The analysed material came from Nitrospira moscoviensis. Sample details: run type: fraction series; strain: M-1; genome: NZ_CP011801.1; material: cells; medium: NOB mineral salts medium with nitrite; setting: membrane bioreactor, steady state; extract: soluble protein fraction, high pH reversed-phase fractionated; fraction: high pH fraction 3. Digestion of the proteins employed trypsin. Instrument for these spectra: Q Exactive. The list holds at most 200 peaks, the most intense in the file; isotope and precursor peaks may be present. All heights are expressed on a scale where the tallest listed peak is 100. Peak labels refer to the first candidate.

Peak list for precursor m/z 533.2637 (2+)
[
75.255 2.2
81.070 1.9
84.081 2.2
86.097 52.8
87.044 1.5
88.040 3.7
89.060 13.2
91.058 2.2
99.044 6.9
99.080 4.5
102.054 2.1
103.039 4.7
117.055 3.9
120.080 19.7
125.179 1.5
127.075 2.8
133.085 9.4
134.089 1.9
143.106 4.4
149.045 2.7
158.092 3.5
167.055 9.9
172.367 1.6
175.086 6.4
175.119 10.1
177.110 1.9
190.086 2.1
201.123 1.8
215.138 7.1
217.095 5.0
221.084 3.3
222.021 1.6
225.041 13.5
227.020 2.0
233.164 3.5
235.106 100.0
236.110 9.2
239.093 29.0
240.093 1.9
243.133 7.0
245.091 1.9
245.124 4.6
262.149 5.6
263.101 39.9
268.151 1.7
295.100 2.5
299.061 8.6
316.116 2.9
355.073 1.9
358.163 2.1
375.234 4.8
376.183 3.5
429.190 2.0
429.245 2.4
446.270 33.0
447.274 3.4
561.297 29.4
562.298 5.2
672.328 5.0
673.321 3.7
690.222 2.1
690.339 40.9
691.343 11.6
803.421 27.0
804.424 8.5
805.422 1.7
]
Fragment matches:
175.119,y1+ +R
262.149,y2+ +S
375.234,y3+ +L
446.270,y4+ +A
561.297,y5+ +D
690.339,y6+ +E
803.421,y7+ +L
263.101,b2+ +DF
376.183,b3+ +L
158.092,y1-NH3+
245.124,y2-NH3+
429.245,y4-NH3+
672.328,y6-H2O+
245.091,b2-H2O+
88.040,a1+
235.106,a2+
201.123,int. LS
215.138,int. LE-CO
243.133,int. LE
86.097,imm(L/I)
102.054,imm(E)
120.080,imm(F)
236.110,a2+ isotope
447.274,y4+ isotope
562.298,y5+ isotope
691.343,y6+ isotope
804.424,y7+ isotope
805.422,y7+ 2nd isotope
Assignment: DFLEDALSR, probability 0.99
Modified residues: none
Mass error: -0.9 ppm
Intensity explained: 72%
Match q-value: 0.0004
Protein: HEPN domain-containing protein (NITMOv2_0577, A0A0K2G7T1)
Protein positions: 31-39
Species: Nitrospira moscoviensis
Neutral mass: 1064.513 Da
Order not shown by the fragments: D1-F2